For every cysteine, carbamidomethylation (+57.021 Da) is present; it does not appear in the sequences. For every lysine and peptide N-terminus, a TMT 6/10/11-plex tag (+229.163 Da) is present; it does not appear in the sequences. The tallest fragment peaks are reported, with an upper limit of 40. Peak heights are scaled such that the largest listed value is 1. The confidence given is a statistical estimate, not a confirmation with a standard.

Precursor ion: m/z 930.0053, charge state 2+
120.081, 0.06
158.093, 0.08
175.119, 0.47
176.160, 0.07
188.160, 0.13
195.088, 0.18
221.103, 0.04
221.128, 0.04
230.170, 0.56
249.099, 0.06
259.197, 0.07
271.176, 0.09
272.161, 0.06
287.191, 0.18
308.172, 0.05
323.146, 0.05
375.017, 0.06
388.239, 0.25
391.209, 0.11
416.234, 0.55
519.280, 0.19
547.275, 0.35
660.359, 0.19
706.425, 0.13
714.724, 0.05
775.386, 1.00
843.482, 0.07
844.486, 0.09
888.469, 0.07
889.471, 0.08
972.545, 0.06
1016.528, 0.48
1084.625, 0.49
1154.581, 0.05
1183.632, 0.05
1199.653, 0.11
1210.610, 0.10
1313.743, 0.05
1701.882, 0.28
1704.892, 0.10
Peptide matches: {"GEMLDLQHGLTFLR": 0.99}
Backbone bonds with an ion: 10 of 13; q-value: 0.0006; Order not fixed by the main ion series: L10-L13
Matched peaks: 775.386 is b5 | 230.170 is tag ion | 416.234 is b2 | 1084.625 is y9 | 1016.528 is b7 | 175.119 is y1 | 547.275 is b3 | 388.239 is a2 | 519.280 is a3 | 660.359 is b4 | 287.191 is b1 | 195.088 is int(HG) | 706.425 is y6 | 1199.653 is y10 | 1210.610 is b9 | 271.176 is y2-NH3 | 158.093 is y1-NH3 | 259.197 is a1 | 888.469 is b6 | 843.482 is y7 | 272.161 is int(GLT) | 120.081 is imm. F | 308.172 is int(HGL) | 323.146 is int(QHG)

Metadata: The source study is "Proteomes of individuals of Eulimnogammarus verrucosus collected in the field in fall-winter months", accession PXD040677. Conditions of this sample: organism: Eulimnogammarus verrucosus; material: whole body; setting: lake littoral, field collected. Peptides were generated by digestion with trypsin. Instrument for these spectra: Q Exactive HF. The peak lists were processed by MaxQuant, which moves fragments of known charge to their 1+ m/z.